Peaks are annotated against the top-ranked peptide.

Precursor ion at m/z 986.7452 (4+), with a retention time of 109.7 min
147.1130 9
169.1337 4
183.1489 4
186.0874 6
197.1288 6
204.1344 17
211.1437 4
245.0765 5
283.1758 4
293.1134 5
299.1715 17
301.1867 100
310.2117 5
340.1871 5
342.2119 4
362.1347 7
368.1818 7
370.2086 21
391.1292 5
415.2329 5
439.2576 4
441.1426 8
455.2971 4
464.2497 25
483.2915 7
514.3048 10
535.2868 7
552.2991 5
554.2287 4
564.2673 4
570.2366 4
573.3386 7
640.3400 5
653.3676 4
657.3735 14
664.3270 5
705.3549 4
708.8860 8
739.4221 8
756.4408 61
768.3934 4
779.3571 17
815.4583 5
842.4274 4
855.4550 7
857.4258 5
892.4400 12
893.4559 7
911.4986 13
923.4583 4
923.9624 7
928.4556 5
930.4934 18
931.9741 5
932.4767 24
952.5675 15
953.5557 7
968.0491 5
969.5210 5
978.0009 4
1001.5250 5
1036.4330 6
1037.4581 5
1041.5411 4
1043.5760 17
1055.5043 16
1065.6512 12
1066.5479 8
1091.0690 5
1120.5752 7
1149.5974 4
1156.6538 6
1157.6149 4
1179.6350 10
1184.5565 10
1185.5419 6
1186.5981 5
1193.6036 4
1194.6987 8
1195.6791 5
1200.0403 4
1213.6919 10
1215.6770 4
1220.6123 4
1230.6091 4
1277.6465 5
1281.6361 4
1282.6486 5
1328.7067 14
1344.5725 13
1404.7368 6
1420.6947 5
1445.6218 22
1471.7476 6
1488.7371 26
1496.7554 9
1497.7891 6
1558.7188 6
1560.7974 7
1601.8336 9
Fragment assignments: 147.1130 [y(1)] | 169.1337 [VP-CO internal] | 186.0874 [QG internal] | 197.1288 [VP internal] | 204.1344 [y(2)] | 245.0765 [DE internal] | 283.1758 [y(3)-H2O] | 293.1134 [YE internal] | 299.1715 [GQL internal] | 301.1867 [y(3)] | 310.2117 [LVP internal] | 370.2086 [b(7)-NH3 2+] | 391.1292 [TC[Carbamidomethyl]E internal] | 415.2329 [PFGL internal] | 439.2576 [PVLE internal] | 464.2497 [y(4)] | 514.3048 [PFGLV internal] | 535.2868 [y(5)] | 640.3400 [b(6)-NH3] | 657.3735 [b(6)] | 664.3270 [y(6)] | 739.4221 [b(7)-NH3] | 756.4408 [b(7)] | 779.3571 [y(7)] | 892.4400 [y(8)] | 911.4986 [b(17) 2+] | 952.5675 [b(9)] | 968.0491 [b(18) 2+] | 1055.5043 [y(9)] | 1065.6512 [b(10)] | 1157.6149 [b(21) 2+] | 1184.5565 [y(10)] | 1194.6987 [b(11)] | 1344.5725 [y(11)] | 1445.6218 [y(12)] | 1558.7188 [y(13)]
Likeliest peptide: KNPFGLVPVLENSQGQLIYESAITC[Carbamidomethyl]EYLDEAYPGK via the M+1 peak
Confidence in the match: fairly confident
PTMs: carbamidomethylation on C25 | Matched intensity: 54% | Species: Homo sapiens | Observed mass: 3942.952 Da (M+1 peak) | Residues whose order the peaks leave open: K1-L6, P8-V9, N12-L17, Y19-S21

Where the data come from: The specimen is from Homo sapiens. Recorded for this sample: strain: NB4; material: cells; medium: RPMI-1640; method: label-free nanoLC-MS/MS, Q Exactive, Top10 HCD. The peptides result from digestion with trypsin. The method of fragmentation was HCD.